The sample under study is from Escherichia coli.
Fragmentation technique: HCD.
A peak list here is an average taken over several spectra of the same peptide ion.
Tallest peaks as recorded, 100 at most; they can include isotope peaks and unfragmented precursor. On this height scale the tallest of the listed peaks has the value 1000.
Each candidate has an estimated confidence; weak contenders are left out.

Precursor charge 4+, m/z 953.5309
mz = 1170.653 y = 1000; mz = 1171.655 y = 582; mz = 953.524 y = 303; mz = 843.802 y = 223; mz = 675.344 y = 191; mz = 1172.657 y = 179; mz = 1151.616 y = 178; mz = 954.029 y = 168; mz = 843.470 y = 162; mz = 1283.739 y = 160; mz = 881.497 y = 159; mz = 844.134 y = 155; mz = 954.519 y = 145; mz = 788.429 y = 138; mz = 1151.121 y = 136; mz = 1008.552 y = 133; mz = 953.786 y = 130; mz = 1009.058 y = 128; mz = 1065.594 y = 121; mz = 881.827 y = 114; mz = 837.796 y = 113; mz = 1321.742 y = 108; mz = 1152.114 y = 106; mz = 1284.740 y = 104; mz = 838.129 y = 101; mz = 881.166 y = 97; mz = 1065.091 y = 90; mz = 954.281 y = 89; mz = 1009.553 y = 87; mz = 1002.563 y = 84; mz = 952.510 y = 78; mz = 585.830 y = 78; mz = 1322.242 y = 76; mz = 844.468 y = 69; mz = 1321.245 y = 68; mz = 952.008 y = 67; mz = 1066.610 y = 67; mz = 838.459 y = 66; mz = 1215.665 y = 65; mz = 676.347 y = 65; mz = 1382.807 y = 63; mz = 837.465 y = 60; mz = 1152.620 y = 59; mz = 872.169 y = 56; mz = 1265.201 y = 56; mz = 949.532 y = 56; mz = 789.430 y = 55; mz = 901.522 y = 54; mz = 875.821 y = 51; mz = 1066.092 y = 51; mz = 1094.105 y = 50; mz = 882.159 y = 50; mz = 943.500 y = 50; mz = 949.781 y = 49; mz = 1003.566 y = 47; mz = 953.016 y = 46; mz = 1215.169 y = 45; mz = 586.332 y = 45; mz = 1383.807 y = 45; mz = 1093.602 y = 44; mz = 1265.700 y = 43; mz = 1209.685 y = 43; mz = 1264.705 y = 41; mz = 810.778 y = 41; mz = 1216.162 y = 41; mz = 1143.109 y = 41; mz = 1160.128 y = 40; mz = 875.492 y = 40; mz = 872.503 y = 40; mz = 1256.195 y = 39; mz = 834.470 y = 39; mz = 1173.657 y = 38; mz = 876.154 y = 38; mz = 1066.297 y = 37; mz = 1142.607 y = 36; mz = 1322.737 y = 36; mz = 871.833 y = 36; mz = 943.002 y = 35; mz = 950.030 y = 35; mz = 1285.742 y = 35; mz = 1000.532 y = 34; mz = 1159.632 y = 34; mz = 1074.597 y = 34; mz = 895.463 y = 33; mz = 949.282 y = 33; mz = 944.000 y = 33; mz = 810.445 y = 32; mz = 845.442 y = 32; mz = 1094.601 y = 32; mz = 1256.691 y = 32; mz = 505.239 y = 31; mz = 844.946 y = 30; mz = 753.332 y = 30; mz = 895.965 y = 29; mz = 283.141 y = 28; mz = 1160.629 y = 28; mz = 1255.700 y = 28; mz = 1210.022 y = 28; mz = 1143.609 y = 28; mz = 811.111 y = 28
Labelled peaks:
505.24	y4
675.34	y6 +GI
788.43	y7 +L
901.52	y8 +I
1002.56	y9 +T
1170.65	y11 +PA
585.83	y11^2
1283.74	y12 +I
1382.81	y13 +V
753.33	b7
844.95	b15^2
895.46	b16^2 +T
1008.55	b18^2 +LL
1065.09	b19^2 +L
1093.60	b20^2 +G
1151.12	b21^2 +D
1215.17	b22^2 +K
810.45	b22^3
1264.71	b23^2 +V
843.47	b23^3
1321.25	b24^2 +I
881.17	b24^3
943.00	b17-H2O^2
943.50	b17-NH3^2
1142.61	b21-NH3^2
1255.70	b23-H2O^2
949.28	parent-NH3^4
953.52	parent^4
586.33	y11^2+i
676.35	y6+i
789.43	y7+i
810.78	b22^3+i
811.11	b22^3+2i
843.80	b23^3+i
844.13	b23^3+2i
844.47	b23^3+3i
845.44	b15^2+i
881.50	b24^3+i
881.83	b24^3+2i
882.16	b24^3+3i
895.97	b16^2+i
944.00	b17-NH3^2+i
949.53	parent-NH3^4+i
949.78	parent-NH3^4+2i
950.03	parent-NH3^4+3i
953.79	parent^4+i
954.03	parent^4+2i
954.28	parent^4+3i
1003.57	y9+i
1009.06	b18^2+i
1009.55	b18^2+2i
1065.59	b19^2+i
1066.09	b19^2+2i
1066.61	b19^2+3i
1094.11	b20^2+i
1094.60	b20^2+2i
1143.11	b21-NH3^2+i
1143.61	b21-NH3^2+2i
1151.62	b21^2+i
1152.11	b21^2+2i
1152.62	b21^2+3i
1171.66	y11+i
1172.66	y11+2i
1173.66	y11+3i
1215.67	b22^2+i
1216.16	b22^2+2i
1256.20	b23-H2O^2+i
1256.69	b23-H2O^2+2i
1265.20	b23^2+i
1265.70	b23^2+2i
1284.74	y12+i
1285.74	y12+2i
1321.74	b24^2+i
1322.24	b24^2+2i
1322.74	b24^2+3i
1383.81	y13+i
Putative peptide: WGASDVHFVRPVHTVTLLLGDKVIPATILGIQSDR 99%
Modifications: none | Explained intensity: 85% | Protein match: Glycine--tRNA ligase beta subunit (glyS, P00961) | Protein's organism: Escherichia coli | Order not shown by the fragments: W1-H7, F8-V15, P25-A26, G30-I31, Q32-R35